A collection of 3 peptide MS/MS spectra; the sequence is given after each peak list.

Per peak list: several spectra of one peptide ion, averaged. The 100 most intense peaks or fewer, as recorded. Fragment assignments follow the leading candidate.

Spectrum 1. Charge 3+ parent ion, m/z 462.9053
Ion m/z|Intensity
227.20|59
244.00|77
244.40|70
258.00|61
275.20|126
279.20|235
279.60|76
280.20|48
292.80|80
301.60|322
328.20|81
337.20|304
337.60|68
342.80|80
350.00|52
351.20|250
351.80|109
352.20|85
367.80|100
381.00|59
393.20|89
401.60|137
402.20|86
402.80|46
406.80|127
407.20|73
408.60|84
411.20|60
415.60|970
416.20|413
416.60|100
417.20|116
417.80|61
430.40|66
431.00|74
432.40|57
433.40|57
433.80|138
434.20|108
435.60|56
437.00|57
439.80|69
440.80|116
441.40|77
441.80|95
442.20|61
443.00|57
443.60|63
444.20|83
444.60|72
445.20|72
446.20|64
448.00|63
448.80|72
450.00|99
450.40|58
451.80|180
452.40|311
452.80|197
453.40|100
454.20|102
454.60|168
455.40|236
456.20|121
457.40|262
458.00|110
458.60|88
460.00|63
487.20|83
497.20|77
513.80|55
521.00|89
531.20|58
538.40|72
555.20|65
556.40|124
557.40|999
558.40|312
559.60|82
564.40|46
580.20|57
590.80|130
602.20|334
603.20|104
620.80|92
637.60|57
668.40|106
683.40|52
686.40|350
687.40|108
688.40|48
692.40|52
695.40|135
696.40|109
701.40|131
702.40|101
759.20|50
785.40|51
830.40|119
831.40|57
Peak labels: 275.20 b2, 301.60 b5++, 351.20 b6++, 393.20 y7++, 415.60 b7++, 455.40 b8-H2O++, 487.20 b4, 557.40 y5, 558.40 y5 isotope, 602.20 b5, 603.20 b5 isotope, 620.80 b11++, 686.40 y6, 687.40 y6 isotope, 701.40 b6, 830.40 b7, 831.40 b7 isotope
Candidate: HHPDDVEPSLLK [0.99]

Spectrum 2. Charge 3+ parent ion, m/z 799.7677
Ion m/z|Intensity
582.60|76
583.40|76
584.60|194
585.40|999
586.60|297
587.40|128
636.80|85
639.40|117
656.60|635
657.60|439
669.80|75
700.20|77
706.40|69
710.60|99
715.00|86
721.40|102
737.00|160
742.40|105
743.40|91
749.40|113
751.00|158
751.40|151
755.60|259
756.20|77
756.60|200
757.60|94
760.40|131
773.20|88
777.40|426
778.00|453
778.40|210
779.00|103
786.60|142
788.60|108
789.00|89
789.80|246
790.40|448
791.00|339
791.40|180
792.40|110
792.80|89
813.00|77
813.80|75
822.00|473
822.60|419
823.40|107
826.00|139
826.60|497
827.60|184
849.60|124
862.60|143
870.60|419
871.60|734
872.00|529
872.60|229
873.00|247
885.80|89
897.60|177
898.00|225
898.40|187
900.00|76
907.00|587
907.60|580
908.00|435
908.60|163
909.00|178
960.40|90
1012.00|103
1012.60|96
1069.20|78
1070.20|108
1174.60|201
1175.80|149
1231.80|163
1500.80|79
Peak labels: 583.40 b8, 585.40 y5, 586.60 y5 isotope, 656.60 y6, 751.00 b19++, 755.60 y7, 777.40 b20-H2O++, 786.60 b20++, 792.80 y17++, 813.00 b21-H2O++, 822.00 b21++, 826.60 y8, 827.60 y8 isotope, 862.60 b22-H2O++, 871.60 b22++, 897.60 y9, 907.00 b23++, 1012.00 b25++, 1174.60 b15, 1231.80 b16, 1500.80 b19
Candidate: AVAAGGVGGSSAFAAGPATAAVAPILSR [0.90]

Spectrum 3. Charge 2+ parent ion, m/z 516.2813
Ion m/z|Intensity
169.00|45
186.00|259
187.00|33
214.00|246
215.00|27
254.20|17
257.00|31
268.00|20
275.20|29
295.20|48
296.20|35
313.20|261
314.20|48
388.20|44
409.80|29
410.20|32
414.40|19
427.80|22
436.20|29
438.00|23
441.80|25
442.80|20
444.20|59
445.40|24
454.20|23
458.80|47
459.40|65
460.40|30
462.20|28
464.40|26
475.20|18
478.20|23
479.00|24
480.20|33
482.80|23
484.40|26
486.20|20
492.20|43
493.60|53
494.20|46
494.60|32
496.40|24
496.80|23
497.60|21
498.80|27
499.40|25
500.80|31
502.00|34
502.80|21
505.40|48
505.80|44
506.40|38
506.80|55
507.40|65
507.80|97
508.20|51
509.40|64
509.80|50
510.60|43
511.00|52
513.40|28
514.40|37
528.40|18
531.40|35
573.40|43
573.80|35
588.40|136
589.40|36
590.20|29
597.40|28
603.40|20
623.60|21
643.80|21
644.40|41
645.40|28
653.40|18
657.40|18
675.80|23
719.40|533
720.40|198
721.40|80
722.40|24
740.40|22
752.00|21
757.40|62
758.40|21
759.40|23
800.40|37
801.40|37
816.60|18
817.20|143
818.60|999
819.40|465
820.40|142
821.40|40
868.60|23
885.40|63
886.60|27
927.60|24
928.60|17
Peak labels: 186.00 a2, 214.00 b2, 275.20 y2, 295.20 b3-H2O, 313.20 b3, 388.20 y3, 444.20 b4, 445.40 b4 isotope, 573.40 b5, 588.40 y5, 589.40 y5 isotope, 644.40 b6, 719.40 y6, 720.40 y6 isotope, 740.40 b7-NH3, 757.40 b7, 758.40 b7 isotope, 800.40 y7-H2O, 818.60 y7, 819.40 y7 isotope, 885.40 b8, 886.60 b8 isotope
Candidate: NVVMEAIQK [0.99]

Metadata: Sample organism: Danio rerio. Fragmentation mode: CID. Fragments were measured at unit resolution, so match them within 0.5 m/z.